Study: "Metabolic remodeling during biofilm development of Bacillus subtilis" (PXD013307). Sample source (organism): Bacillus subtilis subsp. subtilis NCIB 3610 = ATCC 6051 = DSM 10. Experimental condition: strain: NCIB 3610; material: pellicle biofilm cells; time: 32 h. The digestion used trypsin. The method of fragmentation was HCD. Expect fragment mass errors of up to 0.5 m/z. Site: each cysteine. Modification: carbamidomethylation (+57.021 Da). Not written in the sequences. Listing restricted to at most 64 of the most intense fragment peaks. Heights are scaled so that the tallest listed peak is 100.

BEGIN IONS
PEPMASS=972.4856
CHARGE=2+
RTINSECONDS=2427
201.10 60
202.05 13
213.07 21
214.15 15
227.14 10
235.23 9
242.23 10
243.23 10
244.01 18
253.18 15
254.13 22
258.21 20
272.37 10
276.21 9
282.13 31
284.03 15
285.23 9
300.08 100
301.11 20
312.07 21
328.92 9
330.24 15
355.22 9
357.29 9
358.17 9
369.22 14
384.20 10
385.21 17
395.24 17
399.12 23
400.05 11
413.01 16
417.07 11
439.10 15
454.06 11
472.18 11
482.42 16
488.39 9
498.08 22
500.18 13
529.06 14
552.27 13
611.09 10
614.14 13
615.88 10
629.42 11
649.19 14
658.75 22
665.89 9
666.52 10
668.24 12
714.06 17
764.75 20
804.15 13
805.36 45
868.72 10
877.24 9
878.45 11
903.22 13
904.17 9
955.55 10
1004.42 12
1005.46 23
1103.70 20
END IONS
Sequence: EAVLSEPDVTVHDLYEK
P(correct): 99%
Chemical formula: C86H134N20O31
Monoisotopic mass: 1942.9524 Da
Cleavages seen: 12 of 16
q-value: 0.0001
Ion assignments: b2 at 201.10, y2 at 276.21, b3-H2O at 282.13, b3 at 300.08, a4 at 385.21, b4-H2O at 395.24, b4 at 413.01, y3 at 439.10, a5 at 472.18, b5 at 500.18, y4 at 552.27, b6 at 629.42, y6 at 804.15, y7 at 903.22, y7 M+1 at 904.17, y8 at 1004.42, y9 at 1103.70